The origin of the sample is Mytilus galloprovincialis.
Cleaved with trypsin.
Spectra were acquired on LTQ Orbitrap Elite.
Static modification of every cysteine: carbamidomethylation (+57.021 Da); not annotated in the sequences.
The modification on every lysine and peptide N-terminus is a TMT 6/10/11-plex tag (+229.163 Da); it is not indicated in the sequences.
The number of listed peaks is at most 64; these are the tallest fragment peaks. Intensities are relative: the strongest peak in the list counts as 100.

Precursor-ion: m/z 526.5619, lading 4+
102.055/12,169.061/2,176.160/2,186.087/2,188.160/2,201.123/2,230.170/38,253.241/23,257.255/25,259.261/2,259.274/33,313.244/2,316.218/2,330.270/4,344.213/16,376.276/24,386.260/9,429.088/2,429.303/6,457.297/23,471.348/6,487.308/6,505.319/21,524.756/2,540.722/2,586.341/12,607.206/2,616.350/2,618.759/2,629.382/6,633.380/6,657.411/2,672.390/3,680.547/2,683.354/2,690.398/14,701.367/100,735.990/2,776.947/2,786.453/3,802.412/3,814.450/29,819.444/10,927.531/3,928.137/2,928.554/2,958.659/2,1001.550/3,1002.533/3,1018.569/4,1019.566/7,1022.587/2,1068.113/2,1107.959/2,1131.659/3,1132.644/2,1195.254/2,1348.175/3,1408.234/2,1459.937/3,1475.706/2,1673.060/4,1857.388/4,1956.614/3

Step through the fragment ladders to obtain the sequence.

Precursor record: m/z 526.5619 | charge 4+ | neutral mass 2102.218 Da.

Beginning at water plus a proton (19.018), read the y ions from the C-terminus:
y1 376.276: +357.258 = K(+229.16)
y2 505.319: +129.043 = E
y3 633.380: +128.061 = Q
y4 690.398: +57.018 = G
y5 819.444: +129.046 = E
From the final y ion to the whole peptide (MH+): 1283.78 = an open gap

b ladder from the N-terminus, baseline proton = 1.007:
b1 344.213: +343.206 = N with the terminal +229.16
b2 457.297: +113.084 = L/I
b3 586.341: +129.044 = E
b4 701.367: +115.026 = D
b5 814.450: +113.083 = L/I
b6 927.531: +113.081 = L/I

Joining the ladders at b 927.531 and y 819.444: 357.26 = K(+229.16)

Match = NLEDLIKEGQEK, mass (calc.) = 2102.219 Da. These steps cannot tell L from I.

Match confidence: 0.99
Explained peaks:
m/z 102.06: immonium E
m/z 186.09: int. GQ
m/z 230.17: intact tag
m/z 316.22: a(1)
m/z 344.21: b(1)
m/z 376.28: y(1)
m/z 429.30: a(2)
m/z 457.30: b(2)
m/z 471.35: int. IK
m/z 487.31: y(2)-H2O
m/z 505.32: y(2)
m/z 586.34: b(3)
m/z 616.35: y(3)-NH3
m/z 633.38: y(3)
m/z 657.41: int. IKEG
m/z 672.39: y(4)-H2O
m/z 683.35: b(4)-H2O
m/z 690.40: y(4)
m/z 701.37: b(4)
m/z 786.45: a(5)
m/z 802.41: y(5)-NH3
m/z 814.45: b(5)
m/z 819.44: y(5)
m/z 927.53: b(6)